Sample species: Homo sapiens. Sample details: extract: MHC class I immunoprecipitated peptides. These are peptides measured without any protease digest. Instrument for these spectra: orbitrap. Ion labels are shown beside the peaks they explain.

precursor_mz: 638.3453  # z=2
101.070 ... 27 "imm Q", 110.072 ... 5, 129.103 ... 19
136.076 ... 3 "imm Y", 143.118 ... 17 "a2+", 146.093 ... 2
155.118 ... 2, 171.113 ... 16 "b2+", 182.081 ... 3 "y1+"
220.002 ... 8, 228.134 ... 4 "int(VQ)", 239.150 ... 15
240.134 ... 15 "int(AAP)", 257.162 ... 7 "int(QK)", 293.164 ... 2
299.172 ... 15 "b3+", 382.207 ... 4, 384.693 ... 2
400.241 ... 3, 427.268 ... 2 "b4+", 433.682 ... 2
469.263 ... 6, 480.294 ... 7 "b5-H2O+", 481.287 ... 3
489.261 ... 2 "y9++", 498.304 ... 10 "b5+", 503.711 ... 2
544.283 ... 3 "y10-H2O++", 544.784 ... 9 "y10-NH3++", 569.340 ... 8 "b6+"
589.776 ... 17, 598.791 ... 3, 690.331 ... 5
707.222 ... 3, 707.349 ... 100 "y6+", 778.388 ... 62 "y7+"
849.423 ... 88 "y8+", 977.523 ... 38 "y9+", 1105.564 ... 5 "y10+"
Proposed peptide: AVQKAAPGSQRY - 0.99
Elemental formula: C55H90N18O17; Calculated monoisotopic mass: 1274.6731 Da; Error: +2.3 ppm; Intensity explained: 81%; Cleavages seen: 6 of 11; Protein: Dolichyl-diphosphooligosaccharide--protein glycosyltransferase 48 kDa subunit (DDOST, P39656); Protein positions: 272-283; Organism: Homo sapiens; Neutral mass: 1274.676 Da